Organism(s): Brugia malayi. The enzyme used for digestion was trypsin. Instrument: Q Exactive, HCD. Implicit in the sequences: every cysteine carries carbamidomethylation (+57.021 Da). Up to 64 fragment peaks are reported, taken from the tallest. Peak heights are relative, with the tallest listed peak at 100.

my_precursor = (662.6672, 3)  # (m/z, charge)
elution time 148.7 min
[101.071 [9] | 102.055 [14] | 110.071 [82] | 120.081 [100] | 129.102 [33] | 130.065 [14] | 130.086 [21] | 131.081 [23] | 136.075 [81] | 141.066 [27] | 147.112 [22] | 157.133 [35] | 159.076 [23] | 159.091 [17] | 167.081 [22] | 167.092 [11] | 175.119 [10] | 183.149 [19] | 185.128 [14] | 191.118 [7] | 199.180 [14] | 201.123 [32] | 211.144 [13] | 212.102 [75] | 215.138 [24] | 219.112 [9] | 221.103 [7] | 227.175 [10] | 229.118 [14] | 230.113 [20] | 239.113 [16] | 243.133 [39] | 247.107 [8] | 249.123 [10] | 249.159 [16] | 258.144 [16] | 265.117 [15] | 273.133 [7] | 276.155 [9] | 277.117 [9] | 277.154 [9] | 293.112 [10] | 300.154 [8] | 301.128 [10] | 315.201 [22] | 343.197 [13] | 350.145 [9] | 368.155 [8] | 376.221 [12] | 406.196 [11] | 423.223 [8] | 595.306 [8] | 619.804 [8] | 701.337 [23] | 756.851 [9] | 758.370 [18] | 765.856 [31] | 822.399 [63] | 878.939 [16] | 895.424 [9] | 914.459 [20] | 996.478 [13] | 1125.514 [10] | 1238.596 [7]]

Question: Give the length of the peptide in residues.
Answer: Length: 17 residues.

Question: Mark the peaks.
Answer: y1 +K = 147.112, y2 +E = 276.155, y3 +F = 423.223, y5 +AT = 595.306, y6 +Y = 758.370, y7 +H = 895.424, y8 +T = 996.478, y9 +E = 1125.514, y10 +L = 1238.596, y10++ = 619.804, y11++ +Y = 701.337, y12++ +E = 765.856, y13++ +L = 822.399, y14++ +I = 878.939, y15++ +A = 914.459, b2 +AS = 159.076, b3 +A = 230.113, b4 +I = 343.197, y1-H2O = 129.102, y1-NH3 = 130.086, y2-H2O = 258.144, y3-NH3 = 406.196, y12-H2O++ = 756.851, b2-H2O = 141.066, b3-H2O = 212.102, a2 = 131.081, a4 = 315.201, AI-CO internal = 157.133, AI internal = 185.128, IL-CO internal = 199.180, LE-CO internal = 215.138, TH-H2O internal = 221.103, IL internal = 227.175, TH internal = 239.113, LE internal = 243.133, TF internal = 249.123, YL-CO internal = 249.159, EY-CO internal = 265.117, HY-CO internal = 273.133, FE internal = 277.117, YL internal = 277.154, EY internal = 293.112, HY internal = 301.128, ETH-H2O internal = 350.145, ETH internal = 368.155, E immonium = 102.055, H immonium = 110.071, F immonium = 120.081, Y immonium = 136.075

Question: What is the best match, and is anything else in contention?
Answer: ASAILEYLETHYATFEK
Estimated probability: 0.99

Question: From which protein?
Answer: COP9 signalosome complex subunit 3 (Bma-csn-3, A0A0K0IN04), residues 289 to 305.

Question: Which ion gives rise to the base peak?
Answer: Peak m/z 120.081 -> F immonium: the immonium ion of phenylalanine.

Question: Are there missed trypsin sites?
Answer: None.

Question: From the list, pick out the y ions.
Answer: y1, y2, y3, y5, y6, y7, y8, y9, y10, y11, y12, y13, y14 and y15.